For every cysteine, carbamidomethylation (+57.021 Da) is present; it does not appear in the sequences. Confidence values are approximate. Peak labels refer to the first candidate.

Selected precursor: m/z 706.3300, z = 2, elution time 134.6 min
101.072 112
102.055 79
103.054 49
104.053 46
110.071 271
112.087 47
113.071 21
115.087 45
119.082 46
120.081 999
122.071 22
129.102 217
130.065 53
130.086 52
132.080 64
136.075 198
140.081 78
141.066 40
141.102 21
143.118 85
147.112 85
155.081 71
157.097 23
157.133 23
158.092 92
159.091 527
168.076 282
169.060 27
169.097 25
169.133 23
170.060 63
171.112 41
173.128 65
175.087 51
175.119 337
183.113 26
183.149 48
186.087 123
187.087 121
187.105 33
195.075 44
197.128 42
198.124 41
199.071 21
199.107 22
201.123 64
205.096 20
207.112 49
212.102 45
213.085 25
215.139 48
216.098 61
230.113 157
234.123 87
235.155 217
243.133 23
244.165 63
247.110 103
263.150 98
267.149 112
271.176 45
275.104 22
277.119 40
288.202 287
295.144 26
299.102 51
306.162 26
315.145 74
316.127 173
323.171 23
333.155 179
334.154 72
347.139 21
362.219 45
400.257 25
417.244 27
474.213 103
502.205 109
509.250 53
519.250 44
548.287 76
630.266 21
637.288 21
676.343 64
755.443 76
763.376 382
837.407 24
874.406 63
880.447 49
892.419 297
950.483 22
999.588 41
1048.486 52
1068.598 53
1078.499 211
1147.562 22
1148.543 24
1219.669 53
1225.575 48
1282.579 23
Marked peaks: 175.119 y1 +R; 288.202 y2 +L; 417.244 y3 +E; 548.287 y4 +M; 676.343 y5 +Q; 763.376 y6 +S; 892.419 y7 +E; 1078.499 y8 +W; 1225.575 y9 +F; 1282.579 y10 +G; 186.087 b2 +QG; 333.155 b3 +F; 271.176 y2-NH3; 874.406 y7-H2O; 168.076 b2-H2O; 169.060 b2-NH3; 315.145 b3-H2O; 316.127 b3-NH3; 502.205 b4-NH3; 630.266 b5-H2O; 101.072 a1; 158.092 a2; 205.096 internal-GF; 215.139 internal-EL-CO; 216.098 internal-SQ; 243.133 internal-EL; 306.162 internal-FW-CO; 334.154 internal-FW; 347.139 internal-SQM; 102.055 immonium E; 104.053 immonium M; 112.087 immonium R-NH3; 120.081 immonium F; 159.091 immonium W
Best match: QGFWESQMELR with an M+1 precursor (fairly high)
Formula: C62H91N17O19S; Theoretical neutral mass: 1409.6398 Da; Intensity explained: 56%; Order not shown by the fragments: none

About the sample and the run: The sample was taken from Homo sapiens. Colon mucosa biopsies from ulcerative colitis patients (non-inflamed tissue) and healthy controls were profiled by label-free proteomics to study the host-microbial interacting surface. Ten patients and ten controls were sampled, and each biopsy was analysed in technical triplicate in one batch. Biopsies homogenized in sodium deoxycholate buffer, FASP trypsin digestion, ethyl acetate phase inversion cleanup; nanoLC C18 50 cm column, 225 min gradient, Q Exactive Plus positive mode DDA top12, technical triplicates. Sample conditions: material: colon mucosa biopsy (sigmoid); clinical group: ulcerative colitis (non-inflamed tissue); method: nanoLC C18, Q Exactive Plus, positive DDA, label-free. Proteolysis: trypsin. The method of fragmentation was HCD.